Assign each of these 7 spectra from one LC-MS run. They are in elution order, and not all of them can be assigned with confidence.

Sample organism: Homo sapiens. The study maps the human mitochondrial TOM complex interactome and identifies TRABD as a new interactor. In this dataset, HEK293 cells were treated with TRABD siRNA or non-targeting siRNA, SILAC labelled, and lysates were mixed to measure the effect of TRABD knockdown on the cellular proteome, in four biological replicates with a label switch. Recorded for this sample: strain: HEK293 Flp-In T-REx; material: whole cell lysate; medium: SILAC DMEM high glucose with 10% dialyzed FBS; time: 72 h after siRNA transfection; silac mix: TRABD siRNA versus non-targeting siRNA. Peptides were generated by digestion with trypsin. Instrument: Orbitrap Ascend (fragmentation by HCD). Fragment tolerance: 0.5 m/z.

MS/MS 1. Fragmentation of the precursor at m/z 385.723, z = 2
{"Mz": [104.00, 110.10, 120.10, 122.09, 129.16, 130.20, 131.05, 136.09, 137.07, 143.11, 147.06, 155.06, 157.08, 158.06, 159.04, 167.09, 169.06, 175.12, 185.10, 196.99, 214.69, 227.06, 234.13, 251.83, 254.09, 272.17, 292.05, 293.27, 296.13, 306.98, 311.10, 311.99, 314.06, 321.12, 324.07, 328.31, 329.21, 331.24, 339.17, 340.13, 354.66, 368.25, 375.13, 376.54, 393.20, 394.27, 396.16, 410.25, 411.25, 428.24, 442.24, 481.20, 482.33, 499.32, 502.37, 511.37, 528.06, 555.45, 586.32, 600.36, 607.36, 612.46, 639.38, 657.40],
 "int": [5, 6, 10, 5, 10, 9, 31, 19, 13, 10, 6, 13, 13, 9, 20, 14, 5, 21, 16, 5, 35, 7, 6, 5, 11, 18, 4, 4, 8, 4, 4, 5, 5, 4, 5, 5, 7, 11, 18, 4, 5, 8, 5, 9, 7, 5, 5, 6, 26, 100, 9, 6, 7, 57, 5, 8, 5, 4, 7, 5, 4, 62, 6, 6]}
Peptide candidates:
1. QSLLGSR[Label:13C(6)15N(4)] (95%)
Backbone bonds with an ion: 2 of 6 | Order not shown by the fragments: Q1-G5
Ions assigned: y1-H2O = 167.09, y1 = 185.10, y2-H2O = 254.09, y2 = 272.17, precursor-H2O^2 = 376.54, y4 or b4 = 442.24, b5-H2O = 481.20, b5-NH3 = 482.33, b5 = 499.32, b6 = 586.32

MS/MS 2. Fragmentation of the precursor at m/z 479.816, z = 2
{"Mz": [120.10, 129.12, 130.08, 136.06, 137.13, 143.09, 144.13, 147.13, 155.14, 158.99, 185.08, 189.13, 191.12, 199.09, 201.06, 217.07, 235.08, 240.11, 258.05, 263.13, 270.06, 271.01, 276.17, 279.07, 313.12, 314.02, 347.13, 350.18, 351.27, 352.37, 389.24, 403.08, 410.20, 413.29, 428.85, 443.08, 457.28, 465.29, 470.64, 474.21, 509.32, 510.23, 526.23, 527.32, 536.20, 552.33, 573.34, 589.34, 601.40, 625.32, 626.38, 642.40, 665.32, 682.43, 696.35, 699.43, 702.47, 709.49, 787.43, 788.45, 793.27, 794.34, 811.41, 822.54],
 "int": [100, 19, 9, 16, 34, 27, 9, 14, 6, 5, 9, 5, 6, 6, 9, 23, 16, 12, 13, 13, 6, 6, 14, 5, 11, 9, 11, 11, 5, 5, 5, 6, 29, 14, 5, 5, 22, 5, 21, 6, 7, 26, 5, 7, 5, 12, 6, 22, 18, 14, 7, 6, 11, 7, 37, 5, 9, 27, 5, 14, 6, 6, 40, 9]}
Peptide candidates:
1. K[Label:13C(6)15N(2)]ITVVPSAK[Label:13C(6)15N(2)] (80%)
2. none of these (20%)
Ions assigned: y1-H2O = 137.13, y1 = 155.14, y3 = 313.12, y4 = 410.20, precursor-H2O^2 = 470.64, y5 = 509.32, y7 = 709.49, b8-NH3 = 787.43, y8 = 822.54

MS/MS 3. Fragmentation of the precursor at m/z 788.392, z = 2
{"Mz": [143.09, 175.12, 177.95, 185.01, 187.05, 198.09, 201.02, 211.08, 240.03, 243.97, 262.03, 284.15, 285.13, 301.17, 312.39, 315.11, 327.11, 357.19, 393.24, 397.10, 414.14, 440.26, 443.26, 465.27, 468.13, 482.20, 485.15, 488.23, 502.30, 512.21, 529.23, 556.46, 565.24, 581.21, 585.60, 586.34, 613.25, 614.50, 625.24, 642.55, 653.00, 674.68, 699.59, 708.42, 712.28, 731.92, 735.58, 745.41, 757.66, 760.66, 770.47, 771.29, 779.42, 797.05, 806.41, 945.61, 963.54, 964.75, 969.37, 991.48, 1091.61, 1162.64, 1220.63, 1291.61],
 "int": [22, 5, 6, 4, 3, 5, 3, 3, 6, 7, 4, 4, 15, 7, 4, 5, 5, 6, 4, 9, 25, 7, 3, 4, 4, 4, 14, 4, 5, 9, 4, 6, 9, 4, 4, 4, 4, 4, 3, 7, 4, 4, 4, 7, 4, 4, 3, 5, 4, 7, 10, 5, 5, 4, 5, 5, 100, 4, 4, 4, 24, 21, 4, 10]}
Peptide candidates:
1. [Carbamidomethyl]-LNEAQPSTIATSMR (70%)
2. none of these (30%)
Ions assigned: a1 = 143.09, y1 = 175.12, b2 = 285.13, y3 = 393.24, b3-NH3 = 397.10, b3 = 414.14, b4-NH3 = 468.13, y9^2 = 482.20, b4 = 485.15, y5 = 565.24, b5 = 613.25, y9 = 963.54, y10 = 1091.61, y11 = 1162.64, y12 = 1291.61

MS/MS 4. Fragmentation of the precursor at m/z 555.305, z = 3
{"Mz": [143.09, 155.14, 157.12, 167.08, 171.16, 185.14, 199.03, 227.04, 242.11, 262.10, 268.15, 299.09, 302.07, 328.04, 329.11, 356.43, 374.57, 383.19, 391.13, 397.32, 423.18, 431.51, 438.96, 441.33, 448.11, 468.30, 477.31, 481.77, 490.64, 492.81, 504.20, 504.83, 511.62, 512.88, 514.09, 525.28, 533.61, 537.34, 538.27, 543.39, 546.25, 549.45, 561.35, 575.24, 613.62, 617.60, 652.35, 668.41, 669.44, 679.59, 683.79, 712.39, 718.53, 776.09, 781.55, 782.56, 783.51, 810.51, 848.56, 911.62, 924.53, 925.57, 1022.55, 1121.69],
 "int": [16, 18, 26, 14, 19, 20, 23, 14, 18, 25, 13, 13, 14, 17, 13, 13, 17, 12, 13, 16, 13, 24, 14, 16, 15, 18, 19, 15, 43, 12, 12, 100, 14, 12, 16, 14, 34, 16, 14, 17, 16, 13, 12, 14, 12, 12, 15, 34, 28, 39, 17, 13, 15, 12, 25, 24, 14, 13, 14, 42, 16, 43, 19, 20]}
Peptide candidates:
1. LGQMIVDYENPLK[Label:13C(6)15N(2)]K[Label:13C(6)15N(2)] (45%)
2. none of these (55%)
Ions assigned: a2 = 143.09, y1 = 155.14, b2 = 171.16, b5-H2O or b9^2 = 525.28, b5 = 543.39, precursor-H2O^3 = 549.45, y9^2 = 561.35, y13^2 = 776.09, y8 = 1022.55, y9 = 1121.69

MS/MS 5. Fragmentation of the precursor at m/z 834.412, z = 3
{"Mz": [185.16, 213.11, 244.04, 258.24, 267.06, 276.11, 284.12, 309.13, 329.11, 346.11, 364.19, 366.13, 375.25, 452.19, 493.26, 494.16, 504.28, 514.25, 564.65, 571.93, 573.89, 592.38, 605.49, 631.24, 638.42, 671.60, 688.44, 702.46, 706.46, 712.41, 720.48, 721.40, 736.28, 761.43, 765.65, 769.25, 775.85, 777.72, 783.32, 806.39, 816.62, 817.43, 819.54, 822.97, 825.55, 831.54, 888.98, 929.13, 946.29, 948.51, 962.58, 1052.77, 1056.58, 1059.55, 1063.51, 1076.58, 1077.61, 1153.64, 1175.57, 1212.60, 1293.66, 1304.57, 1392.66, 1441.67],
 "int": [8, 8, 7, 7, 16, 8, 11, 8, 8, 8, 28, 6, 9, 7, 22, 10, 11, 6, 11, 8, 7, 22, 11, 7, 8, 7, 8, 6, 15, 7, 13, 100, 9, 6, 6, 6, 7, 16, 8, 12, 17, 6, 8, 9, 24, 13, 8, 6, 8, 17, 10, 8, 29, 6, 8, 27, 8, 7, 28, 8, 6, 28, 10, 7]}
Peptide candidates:
1. VIAINVDDPD[Carbamidomethyl]AANYNDINDVKR (10%)
2. VIAINVDDPDAANYNDIND[Carbamidomethyl]VKR (10%)
3. VIAINVDDPDAANYNDINDVK[Carbamidomethyl]R (10%)
4. none of these (70%)
Ions assigned, assuming the first: a2 = 185.16, b2 = 213.11, b3 = 284.12, b5-H2O = 493.26, b5-H2O iso1 = 494.16, b6-H2O = 592.38, y5 = 631.24, y18^3 = 702.46, y14^2 = 831.54, y15^2 = 888.98, y16^2 = 946.29, y11-NH3 = 1304.57, y12 = 1392.66

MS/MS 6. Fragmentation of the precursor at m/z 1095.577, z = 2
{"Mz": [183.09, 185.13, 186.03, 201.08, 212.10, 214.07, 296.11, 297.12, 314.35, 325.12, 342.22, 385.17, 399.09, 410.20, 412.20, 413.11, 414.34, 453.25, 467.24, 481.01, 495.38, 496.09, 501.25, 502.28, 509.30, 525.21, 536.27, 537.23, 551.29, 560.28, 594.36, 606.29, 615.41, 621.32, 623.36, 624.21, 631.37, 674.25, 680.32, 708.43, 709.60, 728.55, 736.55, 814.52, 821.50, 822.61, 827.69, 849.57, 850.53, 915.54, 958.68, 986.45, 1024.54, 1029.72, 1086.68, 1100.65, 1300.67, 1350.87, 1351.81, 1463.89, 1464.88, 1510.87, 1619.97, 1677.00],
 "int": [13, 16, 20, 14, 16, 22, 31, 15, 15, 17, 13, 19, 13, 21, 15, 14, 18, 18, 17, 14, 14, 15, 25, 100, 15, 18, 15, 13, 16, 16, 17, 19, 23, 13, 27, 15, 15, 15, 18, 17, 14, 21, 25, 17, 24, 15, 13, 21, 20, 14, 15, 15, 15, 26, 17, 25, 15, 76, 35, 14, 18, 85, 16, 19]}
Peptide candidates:
1. NVSDYTPLSLAASGGYVNIIK[Label:13C(6)15N(2)] (90%)
Backbone bonds with an ion: 8 of 20 | Order not shown by the fragments: N1-V2, S3-T6, P7-L8, S9-L10, S13-G14, G15-Y16, N18-K21
Ions assigned: b2 = 214.07, b4-NH3 = 399.09, y4 = 495.38, a5 = 551.29, y5 = 594.36, b6 = 680.32, y7 = 814.52, y9 = 958.68, y10 or y20-H2O^2 = 1029.72, precursor-H2O^2 = 1086.68, y11 = 1100.65, y13 = 1300.67, y15 = 1510.87

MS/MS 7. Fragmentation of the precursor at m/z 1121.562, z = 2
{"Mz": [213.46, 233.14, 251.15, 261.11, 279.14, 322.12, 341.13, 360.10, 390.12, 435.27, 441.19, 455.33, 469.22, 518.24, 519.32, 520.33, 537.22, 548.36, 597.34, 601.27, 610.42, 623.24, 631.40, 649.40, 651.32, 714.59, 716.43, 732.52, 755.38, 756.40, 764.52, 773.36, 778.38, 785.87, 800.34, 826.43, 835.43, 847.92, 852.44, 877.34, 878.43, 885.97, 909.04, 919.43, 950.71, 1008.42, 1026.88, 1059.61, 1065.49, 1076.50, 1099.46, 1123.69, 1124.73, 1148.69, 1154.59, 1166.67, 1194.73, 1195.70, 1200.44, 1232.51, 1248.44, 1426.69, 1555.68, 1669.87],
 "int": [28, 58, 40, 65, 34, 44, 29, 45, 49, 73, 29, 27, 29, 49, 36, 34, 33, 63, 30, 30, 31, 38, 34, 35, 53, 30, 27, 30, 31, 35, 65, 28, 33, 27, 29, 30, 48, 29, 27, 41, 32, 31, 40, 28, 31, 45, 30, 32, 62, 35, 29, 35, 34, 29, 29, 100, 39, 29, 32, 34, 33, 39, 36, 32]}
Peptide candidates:
1. IHALITGPFDTPYEGGFFLF (99%)
Backbone bonds with an ion: 11 of 19 | Cleavage: one end was not made by the enzyme | Order not shown by the fragments: I1-H2, G7-T11, P12-Y13, L19-F20
Ions assigned: b2-H2O = 233.14, b2 = 251.15, y2-H2O = 261.11, y2 = 279.14, b3 = 322.12, b4 = 435.27, b5 = 548.36, b6-H2O = 631.40, b6 = 649.40, b14^2 = 778.38, b16^2 = 835.43, b17^2 = 909.04, b10 or y19^2 = 1065.49, y9 = 1076.50, b11-H2O = 1148.69, b11 = 1166.67, b13 = 1426.69, b14 = 1555.68, b16 = 1669.87